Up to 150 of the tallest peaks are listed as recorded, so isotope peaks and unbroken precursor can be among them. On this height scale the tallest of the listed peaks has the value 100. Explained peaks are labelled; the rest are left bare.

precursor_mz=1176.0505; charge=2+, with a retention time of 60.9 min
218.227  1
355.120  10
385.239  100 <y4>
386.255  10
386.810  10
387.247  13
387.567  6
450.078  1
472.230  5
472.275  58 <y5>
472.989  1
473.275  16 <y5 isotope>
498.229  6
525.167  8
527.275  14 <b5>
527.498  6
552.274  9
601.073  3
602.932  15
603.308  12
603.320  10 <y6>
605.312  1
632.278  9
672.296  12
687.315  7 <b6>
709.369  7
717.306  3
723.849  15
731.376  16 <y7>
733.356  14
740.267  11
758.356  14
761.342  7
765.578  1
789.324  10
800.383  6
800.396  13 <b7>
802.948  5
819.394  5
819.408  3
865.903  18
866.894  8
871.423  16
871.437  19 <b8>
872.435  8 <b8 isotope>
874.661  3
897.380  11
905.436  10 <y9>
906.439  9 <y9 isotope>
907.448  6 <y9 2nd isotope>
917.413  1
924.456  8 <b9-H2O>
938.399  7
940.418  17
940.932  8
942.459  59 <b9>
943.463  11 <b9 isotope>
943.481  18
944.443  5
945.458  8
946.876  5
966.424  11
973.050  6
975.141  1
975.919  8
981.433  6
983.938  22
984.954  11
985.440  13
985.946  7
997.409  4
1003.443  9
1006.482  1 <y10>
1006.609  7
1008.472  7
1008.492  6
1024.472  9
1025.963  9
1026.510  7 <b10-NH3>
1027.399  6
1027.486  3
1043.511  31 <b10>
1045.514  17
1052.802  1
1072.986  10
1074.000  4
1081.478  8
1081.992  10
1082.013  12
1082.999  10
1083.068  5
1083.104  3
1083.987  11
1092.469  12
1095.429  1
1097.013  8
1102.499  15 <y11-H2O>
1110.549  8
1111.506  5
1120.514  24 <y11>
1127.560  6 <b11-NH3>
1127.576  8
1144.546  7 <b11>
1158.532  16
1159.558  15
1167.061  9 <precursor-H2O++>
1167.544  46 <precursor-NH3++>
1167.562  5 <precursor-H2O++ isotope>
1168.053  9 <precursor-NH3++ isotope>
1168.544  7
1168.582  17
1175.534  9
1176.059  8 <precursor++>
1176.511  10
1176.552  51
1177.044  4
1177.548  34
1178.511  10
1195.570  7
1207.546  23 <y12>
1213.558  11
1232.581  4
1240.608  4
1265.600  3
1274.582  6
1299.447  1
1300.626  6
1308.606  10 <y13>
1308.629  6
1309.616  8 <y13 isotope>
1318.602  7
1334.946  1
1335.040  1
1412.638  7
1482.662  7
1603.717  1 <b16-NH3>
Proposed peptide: SPLQTC[Carbamidomethyl]LAATTSNTSSQMSPVGL
ID confidence: 99%
Next best: nothing close
Precursor mass error: -11.9 ppm | Bond coverage: 14 of 22 | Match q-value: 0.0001 | Cleavage: one end was not made by the enzyme | Order not shown by the fragments: S1-T5, P20-L23

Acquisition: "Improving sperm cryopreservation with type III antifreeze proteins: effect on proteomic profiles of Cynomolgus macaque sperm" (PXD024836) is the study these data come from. The sample: organism: Macaca fascicularis; material: sperm. Cleavage enzyme: trypsin. MS/MS acquired on timsTOF Pro.